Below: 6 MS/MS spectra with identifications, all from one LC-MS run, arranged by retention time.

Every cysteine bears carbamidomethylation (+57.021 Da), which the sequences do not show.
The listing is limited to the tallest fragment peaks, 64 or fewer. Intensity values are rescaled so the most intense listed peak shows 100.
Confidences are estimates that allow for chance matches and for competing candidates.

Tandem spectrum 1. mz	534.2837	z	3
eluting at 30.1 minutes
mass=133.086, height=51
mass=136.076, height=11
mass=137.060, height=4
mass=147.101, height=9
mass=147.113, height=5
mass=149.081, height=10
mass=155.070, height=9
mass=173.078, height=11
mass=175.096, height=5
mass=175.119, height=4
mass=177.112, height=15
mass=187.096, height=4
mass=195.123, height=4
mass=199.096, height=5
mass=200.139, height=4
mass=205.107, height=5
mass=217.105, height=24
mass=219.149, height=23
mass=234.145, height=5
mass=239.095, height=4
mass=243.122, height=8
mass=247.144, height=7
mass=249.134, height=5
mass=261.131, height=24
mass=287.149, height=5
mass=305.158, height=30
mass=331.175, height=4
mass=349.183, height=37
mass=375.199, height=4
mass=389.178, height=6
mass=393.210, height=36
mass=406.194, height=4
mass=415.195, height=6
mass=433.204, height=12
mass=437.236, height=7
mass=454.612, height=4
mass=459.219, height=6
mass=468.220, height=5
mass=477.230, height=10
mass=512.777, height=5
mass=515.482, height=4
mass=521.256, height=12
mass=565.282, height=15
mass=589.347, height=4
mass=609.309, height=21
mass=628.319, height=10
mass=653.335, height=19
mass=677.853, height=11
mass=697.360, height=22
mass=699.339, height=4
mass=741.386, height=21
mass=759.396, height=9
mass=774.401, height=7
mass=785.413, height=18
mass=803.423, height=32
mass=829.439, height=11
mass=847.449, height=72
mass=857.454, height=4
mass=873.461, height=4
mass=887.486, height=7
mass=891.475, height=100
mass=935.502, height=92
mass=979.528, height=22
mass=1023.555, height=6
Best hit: FVVGSSHIYLYTSK (highly likely, 90%)
Matched peaks: 147.113 (y1) | 234.145 (y2) | 774.401 (y6) | 887.486 (y7) | 512.777 (y8++) | 628.319 (y11++) | 677.853 (y12++) | 247.144 (b2) | 219.149 (a2) | 136.076 (Y immonium)

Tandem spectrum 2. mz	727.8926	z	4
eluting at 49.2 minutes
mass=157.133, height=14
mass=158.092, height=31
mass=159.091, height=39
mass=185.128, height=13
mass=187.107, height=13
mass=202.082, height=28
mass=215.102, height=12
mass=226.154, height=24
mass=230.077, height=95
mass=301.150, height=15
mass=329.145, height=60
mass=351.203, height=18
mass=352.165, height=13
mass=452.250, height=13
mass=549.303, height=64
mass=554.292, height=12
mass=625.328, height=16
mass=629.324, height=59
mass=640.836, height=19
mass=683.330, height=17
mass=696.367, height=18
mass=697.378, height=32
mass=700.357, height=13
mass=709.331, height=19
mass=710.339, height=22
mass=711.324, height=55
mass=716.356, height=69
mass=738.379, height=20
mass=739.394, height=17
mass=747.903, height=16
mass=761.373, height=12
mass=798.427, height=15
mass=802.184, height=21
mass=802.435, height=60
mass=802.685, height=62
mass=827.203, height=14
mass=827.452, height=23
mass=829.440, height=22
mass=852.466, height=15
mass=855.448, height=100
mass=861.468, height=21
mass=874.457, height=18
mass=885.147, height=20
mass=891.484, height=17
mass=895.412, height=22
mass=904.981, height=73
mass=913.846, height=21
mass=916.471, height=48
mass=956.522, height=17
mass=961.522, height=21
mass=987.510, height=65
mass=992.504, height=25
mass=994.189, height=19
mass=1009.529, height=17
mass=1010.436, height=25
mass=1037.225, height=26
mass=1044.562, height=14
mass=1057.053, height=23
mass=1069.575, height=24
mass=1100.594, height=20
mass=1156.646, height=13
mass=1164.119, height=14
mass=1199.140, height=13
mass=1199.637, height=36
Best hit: RLSQKHMVNWITTNVLASISPQQEK (highly likely, 90%)
Matched peaks: 629.324 (y5) | 716.356 (y6) | 829.440 (y7) | 916.471 (y8) | 987.510 (y9) | 1100.594 (y10) | 640.836 (b10++) | 697.378 (b11++) | 747.903 (b12++) | 798.427 (b13++) | 855.448 (b14++) | 904.981 (b15++) | 961.522 (b16++) | 739.394 (b12-NH3++) | 159.091 (W immonium)

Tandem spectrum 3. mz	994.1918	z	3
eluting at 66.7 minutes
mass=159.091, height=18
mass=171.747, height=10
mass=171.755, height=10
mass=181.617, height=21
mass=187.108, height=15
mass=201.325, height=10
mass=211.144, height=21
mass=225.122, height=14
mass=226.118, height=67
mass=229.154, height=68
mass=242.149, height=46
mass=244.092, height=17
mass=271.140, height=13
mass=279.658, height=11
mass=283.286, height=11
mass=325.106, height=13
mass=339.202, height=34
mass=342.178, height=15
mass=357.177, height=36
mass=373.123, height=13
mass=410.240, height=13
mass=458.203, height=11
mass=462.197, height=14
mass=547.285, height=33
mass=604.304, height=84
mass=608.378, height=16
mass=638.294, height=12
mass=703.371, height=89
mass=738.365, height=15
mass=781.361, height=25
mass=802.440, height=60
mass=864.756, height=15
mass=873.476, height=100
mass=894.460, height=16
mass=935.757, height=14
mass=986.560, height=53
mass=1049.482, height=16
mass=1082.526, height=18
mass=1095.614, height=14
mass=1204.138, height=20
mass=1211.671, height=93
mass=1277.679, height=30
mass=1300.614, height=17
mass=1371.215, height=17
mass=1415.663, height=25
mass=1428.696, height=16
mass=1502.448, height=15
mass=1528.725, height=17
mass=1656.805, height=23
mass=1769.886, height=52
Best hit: LQDAFTSLGVHMQLDLPQIAVVGGQSAGK (highly likely, 90%)
Matched peaks: 547.285 (y6) | 604.304 (y7) | 703.371 (y8) | 802.440 (y9) | 873.476 (y10) | 986.560 (y11) | 1211.671 (y13) | 242.149 (b2) | 357.177 (b3) | 1428.696 (b13) | 1656.805 (b15) | 1769.886 (b16) | 187.108 (y2-NH3) | 225.122 (b2-NH3) | 211.144 (int LP) | 226.118 (int PQ) | 244.092 (int QD) | 339.202 (int LPQ) | 342.178 (int VGGQ) | 410.240 (int PQIA) | 462.197 (int QDAF) | 608.378 (int PQIAVV)

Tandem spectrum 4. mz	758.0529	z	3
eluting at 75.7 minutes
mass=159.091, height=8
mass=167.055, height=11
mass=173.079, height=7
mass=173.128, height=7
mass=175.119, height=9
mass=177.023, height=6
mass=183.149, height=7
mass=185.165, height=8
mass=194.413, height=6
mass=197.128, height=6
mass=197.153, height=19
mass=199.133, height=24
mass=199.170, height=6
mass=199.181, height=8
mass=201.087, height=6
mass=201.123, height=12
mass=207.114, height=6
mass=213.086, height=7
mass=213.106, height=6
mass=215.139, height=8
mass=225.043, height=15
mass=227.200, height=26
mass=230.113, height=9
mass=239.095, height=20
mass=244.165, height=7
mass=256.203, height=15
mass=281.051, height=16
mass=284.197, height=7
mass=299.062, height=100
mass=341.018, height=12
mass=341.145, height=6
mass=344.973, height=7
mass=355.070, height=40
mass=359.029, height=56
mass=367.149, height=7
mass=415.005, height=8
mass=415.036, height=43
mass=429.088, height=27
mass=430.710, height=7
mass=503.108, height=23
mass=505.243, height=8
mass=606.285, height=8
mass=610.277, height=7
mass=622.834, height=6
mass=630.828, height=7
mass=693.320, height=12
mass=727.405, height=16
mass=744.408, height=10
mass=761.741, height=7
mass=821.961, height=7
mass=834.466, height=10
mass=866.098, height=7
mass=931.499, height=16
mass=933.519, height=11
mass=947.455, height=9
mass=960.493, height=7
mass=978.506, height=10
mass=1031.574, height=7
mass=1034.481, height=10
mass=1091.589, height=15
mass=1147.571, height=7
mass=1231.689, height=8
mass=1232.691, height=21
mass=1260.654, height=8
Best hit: [Gln->pyro-Glu]-QDSTNTGVLLLLSSIHFQCR (highly likely, 90%)
Matched peaks: 175.119 (y1) | 610.277 (y4) | 430.710 (y6++) | 947.455 (y7) | 1034.481 (y8) | 1147.571 (y9) | 1260.654 (y10) | 630.828 (y10++) | 821.961 (y14++) | 960.493 (b18-H2O++)

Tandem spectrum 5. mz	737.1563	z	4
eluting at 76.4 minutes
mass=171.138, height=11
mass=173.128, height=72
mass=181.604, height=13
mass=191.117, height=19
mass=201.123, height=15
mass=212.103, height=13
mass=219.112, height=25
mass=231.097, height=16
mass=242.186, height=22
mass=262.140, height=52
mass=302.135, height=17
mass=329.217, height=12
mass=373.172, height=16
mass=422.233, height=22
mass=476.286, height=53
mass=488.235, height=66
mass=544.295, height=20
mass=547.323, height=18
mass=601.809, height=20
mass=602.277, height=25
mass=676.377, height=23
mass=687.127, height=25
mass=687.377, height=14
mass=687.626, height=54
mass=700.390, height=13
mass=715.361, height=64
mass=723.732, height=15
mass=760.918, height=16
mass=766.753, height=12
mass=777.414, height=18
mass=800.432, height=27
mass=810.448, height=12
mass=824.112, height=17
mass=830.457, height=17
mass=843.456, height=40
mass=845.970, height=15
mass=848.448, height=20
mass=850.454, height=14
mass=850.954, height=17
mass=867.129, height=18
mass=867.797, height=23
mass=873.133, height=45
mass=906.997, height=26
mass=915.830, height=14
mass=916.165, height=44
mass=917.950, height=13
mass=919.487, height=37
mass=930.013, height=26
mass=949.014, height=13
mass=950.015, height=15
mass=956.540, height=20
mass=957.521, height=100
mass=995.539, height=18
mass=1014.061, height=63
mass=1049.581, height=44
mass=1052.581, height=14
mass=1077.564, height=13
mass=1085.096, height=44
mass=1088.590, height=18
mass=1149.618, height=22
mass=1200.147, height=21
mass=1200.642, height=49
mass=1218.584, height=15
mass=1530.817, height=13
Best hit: SLKFATEAAITILRIDDMIKLNPEDK (almost certain, 99%)
Matched peaks: 262.140 (y2) | 488.235 (y4) | 602.277 (y5) | 715.361 (y6) | 843.456 (y7) | 422.233 (y7++) | 956.540 (y8) | 544.295 (y9++) | 601.809 (y10++) | 850.454 (y14++) | 906.997 (y15++) | 957.521 (y16++) | 1014.061 (y17++) | 676.377 (y17+++) | 1049.581 (y18++) | 1085.096 (y19++) | 723.732 (y19+++) | 1149.618 (y20++) | 766.753 (y20+++) | 1200.147 (y21++) | 800.432 (y21+++) | 824.112 (y22+++) | 873.133 (y23+++) | 915.830 (y24+++) | 687.127 (y24++++) | 201.123 (b2) | 329.217 (b3) | 476.286 (b4) | 547.323 (b5) | 777.414 (b7) | 848.448 (b8) | 919.487 (b9) | 930.013 (b17++) | 995.539 (b18++) | 373.172 (y3-H2O) | 949.014 (y16-NH3++) | 173.128 (a2) | 191.117 (int FA-CO) | 212.103 (int NP) | 219.112 (int FA) | 231.097 (int TE) | 242.186 (int LK) | 302.135 (int ATE) | 687.377 (y24++++ 13C) | 850.954 (y14++ 13C) | 916.165 (y24+++ 13C) | 1200.642 (y21++ 13C)

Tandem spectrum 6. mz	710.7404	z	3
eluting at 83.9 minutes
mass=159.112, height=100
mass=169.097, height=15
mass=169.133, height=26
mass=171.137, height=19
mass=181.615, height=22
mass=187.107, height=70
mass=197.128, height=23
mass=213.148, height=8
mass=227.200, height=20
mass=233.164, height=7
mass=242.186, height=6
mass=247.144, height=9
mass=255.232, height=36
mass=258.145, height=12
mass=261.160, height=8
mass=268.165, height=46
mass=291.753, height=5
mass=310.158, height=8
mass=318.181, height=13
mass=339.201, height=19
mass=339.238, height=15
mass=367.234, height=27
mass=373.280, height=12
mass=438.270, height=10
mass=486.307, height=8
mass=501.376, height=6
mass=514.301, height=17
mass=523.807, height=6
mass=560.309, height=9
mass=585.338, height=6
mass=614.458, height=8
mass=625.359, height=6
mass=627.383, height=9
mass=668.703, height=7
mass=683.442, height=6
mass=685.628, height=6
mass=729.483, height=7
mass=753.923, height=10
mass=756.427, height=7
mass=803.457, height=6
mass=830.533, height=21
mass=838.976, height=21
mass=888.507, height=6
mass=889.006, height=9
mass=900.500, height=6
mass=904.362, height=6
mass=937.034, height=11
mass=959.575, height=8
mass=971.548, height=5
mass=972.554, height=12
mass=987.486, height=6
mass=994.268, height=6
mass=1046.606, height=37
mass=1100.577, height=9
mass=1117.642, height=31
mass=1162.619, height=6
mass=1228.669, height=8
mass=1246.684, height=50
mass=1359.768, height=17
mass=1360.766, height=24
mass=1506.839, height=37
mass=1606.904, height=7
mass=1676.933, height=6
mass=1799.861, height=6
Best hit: SVAPVAVFIEASETDLKLIK (almost certain, 99%)
Matched peaks: 373.280 (y3) | 501.376 (y4) | 614.458 (y5) | 729.483 (y6) | 830.533 (y7) | 959.575 (y8) | 1046.606 (y9) | 523.807 (y9++) | 1117.642 (y10) | 1246.684 (y11) | 1359.768 (y12) | 1506.839 (y13) | 753.923 (y13++) | 803.457 (y14++) | 1676.933 (y15) | 838.976 (y15++) | 888.507 (y16++) | 937.034 (y17++) | 972.554 (y18++) | 187.107 (b2) | 258.145 (b3) | 242.186 (y2-H2O) | 1228.669 (y11-H2O) | 169.097 (b2-H2O) | 159.112 (a2) | 169.133 (int PV-CO) | 197.128 (int PV) | 233.164 (int FI-CO) | 247.144 (int VF) | 261.160 (int FI) | 268.165 (int VAP) | 318.181 (int AVF) | 339.201 (int APVA) | 367.234 (int VAPV) | 514.301 (int PVAVF) | 627.383 (int PVAVFI) | 889.006 (y16++ 13C) | 1360.766 (y12 13C)

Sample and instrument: The origin of the sample is Drosophila melanogaster. Ovaries lysed in SDS, acetone precipitated, urea denatured, reduced, alkylated, trypsin digested; biotinylated peptides enriched on streptavidin beads and eluted with acetonitrile/TFA; label-free LC-MS/MS on Orbitrap Eclipse. Experimental condition: material: ovary; extract: streptavidin-enriched biotinylated peptides. Digestion of the proteins employed trypsin. Instrument: Orbitrap Eclipse, HCD.